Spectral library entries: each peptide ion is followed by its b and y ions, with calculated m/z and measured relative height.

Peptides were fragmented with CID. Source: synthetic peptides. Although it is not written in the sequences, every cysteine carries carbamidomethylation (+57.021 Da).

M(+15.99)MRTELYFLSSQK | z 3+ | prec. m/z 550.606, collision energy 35
225.121 1 y4++
268.620 1 b4++
275.171 3 y2
279.083 2 b2
281.663 5 y5++
333.141 9 b5++
355.198 27 y6++
362.203 20 y3
389.683 27 b6++
435.184 3 b3
436.729 38 y7++
449.235 100 y4
471.215 68 b7++
493.271 9 y8++
536.232 26 b4
544.749 23 b8++
557.793 2 y9++
562.320 81 y5
601.291 48 b9++
644.807 23 b10++
665.275 15 b5
686.367 8 y11++
688.323 2 b11++
709.388 94 y6
751.887 3 y12++
752.352 10 b12++
778.359 33 b6
872.451 33 y7
941.422 29 b7
985.535 3 y8
1088.490 9 b8

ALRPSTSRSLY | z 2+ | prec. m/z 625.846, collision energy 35
182.081 2 y1
185.128 2 b2
295.165 3 y2
313.685 5 b6++
341.230 33 b3
357.201 1 b7++
435.251 30 b8++
438.282 2 b4
455.735 7 y8++
478.767 18 b9++
525.314 20 b5
533.786 8 y9++
535.309 37 b10++
538.298 2 y4
590.328 2 y10++
713.394 5 b7
726.378 3 y6
813.410 4 y7
869.495 1 b8
910.463 100 y8

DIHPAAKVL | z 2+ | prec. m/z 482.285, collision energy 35
229.118 3 b2
231.170 13 y2
232.119 1 b4++
251.173 8 y5++
267.637 1 b5++
299.700 3 y6++
303.156 2 b6++
359.265 18 y3
366.177 79 b3
367.203 22 b7++
368.229 91 y7++
416.737 89 b8++
424.771 43 y8++
430.302 4 y4
463.230 2 b4
501.340 3 y5
534.267 2 b5
598.392 100 y6
605.304 9 b6
733.399 28 b7
735.451 9 y7
832.468 9 b8

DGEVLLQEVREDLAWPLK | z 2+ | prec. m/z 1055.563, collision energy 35
357.250 24 y3
401.167 3 b4
514.251 3 b5
543.329 14 y4
570.306 1 b10++
614.366 5 y5
627.335 3 b6
692.341 6 b12++
727.450 22 y6
742.399 1 y12++
748.883 3 b13++
755.393 1 b7
784.402 3 b14++
798.941 3 y13++
842.477 4 y7
855.483 5 y14++
877.441 4 b15++
884.436 3 b8
905.017 11 y15++
925.968 6 b16++
969.538 2 y16++
971.520 3 y8
982.510 2 b17++
983.504 5 b9
998.049 69 y17++
1127.621 7 y9
1139.605 4 b10
1226.689 8 y10
1268.648 7 b11
1355.732 7 y11
1383.675 41 b12
1483.790 7 y12
1496.759 12 b13
1567.796 46 b14
1596.874 5 y13
1709.958 4 y14
1753.875 100 b15
1964.012 4 b17

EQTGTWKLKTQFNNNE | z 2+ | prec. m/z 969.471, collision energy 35
359.156 5 b3
376.146 4 y3
472.745 7 b8++
490.189 13 y4
517.225 3 b5
554.275 1 y9++
587.317 4 b10++
618.323 3 y10++
637.258 20 y5
651.346 4 b11++
703.305 15 b6
711.362 5 y11++
724.880 4 b12++
761.886 5 y12++
765.316 16 y6
781.902 10 b13++
790.397 20 y13++
831.400 31 b7
838.923 20 b14++
840.921 44 y14++
866.364 34 y7
895.945 100 b15++
904.950 21 y15++
944.484 40 b8
994.459 42 y8
1072.579 43 b9
1107.543 43 y9
1173.626 12 b10
1235.638 28 y10
1301.685 30 b11
1421.717 17 y11
1448.753 19 b12
1522.765 3 y12
1562.796 7 b13
1579.786 5 y13
1676.839 1 b14
1680.834 3 y14

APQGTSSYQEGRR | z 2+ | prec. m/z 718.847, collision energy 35
297.156 8 b3
354.177 13 b4
388.242 64 y3
448.223 4 y7++
455.225 11 b5
491.739 12 y8++
517.284 9 y4
542.257 15 b6
570.773 100 y10++
629.289 8 b7
631.792 16 b12++
634.803 73 y11++
645.343 7 y5
683.329 89 y12++
792.352 13 b8
808.406 16 y6
895.438 16 y7
920.411 8 b9
982.470 11 y8
1049.453 33 b10
1106.475 12 b11
1140.539 28 y10
1262.576 93 b12
1268.598 7 y11

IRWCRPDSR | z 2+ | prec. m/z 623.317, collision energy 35
262.151 70 y2
270.192 7 b2
386.705 4 b5++
456.272 7 b3
474.231 15 y4
488.725 4 y7++
492.745 46 b7++
536.261 48 b8++
772.404 17 b5
976.442 11 y7
984.483 100 b7
1071.515 15 b8

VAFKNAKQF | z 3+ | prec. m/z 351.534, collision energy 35
166.086 6 y1
171.113 16 b2
368.211 3 y6++
441.745 99 y7++
444.259 4 b8++
477.264 100 y8++
607.320 2 y5

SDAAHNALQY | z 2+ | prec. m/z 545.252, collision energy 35
182.081 13 y1
203.066 1 b2
310.140 13 y2
390.685 12 b8++
423.224 7 y3
444.222 4 y8++
454.715 100 b9++
482.199 1 b5
596.242 1 b6
667.279 9 b7
780.363 37 b8
908.422 35 b9

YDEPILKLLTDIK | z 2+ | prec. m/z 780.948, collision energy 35
260.197 49 y2
279.098 15 b2
375.224 13 y3
408.140 12 b3
415.771 1 y7++
430.232 3 b7++
472.313 4 y8++
476.271 19 y4
505.193 9 b4
528.855 10 y9++
543.316 4 b9++
577.381 73 y10++
589.356 37 y5
593.840 4 b10++
618.277 10 b5
641.903 100 y11++
651.353 10 b11++
699.416 28 y12++
702.440 66 y6
731.361 31 b6
830.535 31 y7
859.456 4 b7
943.619 28 y8
972.540 12 b8
1056.703 6 y9
1085.624 16 b9
1153.755 42 y10
1186.672 13 b10
1301.699 81 b11
1397.825 6 y12
1414.783 22 b12